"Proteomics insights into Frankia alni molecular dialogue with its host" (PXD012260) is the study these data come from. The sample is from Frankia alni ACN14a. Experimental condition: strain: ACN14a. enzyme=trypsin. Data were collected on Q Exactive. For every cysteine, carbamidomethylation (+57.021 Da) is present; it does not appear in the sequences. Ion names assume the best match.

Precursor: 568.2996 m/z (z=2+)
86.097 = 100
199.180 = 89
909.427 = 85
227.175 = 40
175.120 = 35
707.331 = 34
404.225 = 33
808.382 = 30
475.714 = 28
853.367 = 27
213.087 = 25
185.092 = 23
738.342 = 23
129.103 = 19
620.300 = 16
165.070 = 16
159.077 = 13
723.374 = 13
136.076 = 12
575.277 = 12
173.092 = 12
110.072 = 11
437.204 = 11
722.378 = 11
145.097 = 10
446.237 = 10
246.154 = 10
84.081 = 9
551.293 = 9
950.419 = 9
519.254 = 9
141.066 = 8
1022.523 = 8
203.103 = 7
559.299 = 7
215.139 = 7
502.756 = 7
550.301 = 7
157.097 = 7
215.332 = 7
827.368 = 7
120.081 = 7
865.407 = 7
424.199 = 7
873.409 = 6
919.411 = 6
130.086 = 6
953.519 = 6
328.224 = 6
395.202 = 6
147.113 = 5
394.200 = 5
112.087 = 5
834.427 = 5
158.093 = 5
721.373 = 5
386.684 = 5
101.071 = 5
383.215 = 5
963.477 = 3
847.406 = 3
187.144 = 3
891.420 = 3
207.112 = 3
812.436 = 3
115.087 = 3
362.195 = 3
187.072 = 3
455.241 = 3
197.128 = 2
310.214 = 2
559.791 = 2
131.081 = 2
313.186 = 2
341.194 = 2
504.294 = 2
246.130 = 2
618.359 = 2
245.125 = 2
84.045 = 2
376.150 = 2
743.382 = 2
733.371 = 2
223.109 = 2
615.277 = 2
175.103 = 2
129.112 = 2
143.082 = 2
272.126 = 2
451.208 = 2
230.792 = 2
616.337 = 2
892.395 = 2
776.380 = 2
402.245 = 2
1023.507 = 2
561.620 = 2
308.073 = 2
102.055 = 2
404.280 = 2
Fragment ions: y1 +R = 175.120, y2 +A = 246.154, y4 +GT = 404.225, y5 +D = 519.254, y6 +T = 620.300, y7 +S = 707.331, y8 +T = 808.382, y9 +T = 909.427, y10 +L = 1022.523, b2 +IL = 227.175, b3 +T = 328.224, y1-NH3 = 158.093, y9-H2O = 891.420, y9-NH3 = 892.395, y10-H2O++ = 502.756, b3-H2O = 310.214, a2 = 199.180, p-H2O++ = 559.299, p-NH3++ = 559.791, int. GT-CO = 131.081, int. GT-H2O = 141.066, int. TA-CO = 145.097, int. GT = 159.077, int. TA = 173.092, int. TT-H2O = 185.092, int. LT-CO = 187.144, int. LT-H2O = 197.128, int. TT = 203.103, int. LT = 215.139, imm(L/I) = 86.097, imm(R-NH3) = 112.087, imm(R) = 129.112
Best match: ILTTSTDGTAR
ID confidence: very strong, 99%
Elemental formula: C46H82N14O19; Theoretical neutral mass: 1134.5881 Da; Bond coverage: 9 of 10; Neutral mass: 1134.585 Da; Order not fixed by the main ion series: G8-T9
Probable co-eluting peptide: ADPDYEAEAR (2+), giving b2 = 187.072, y4 = 446.237, y5 = 575.277, y6 = 738.342, y7 = 853.367, y8 = 950.419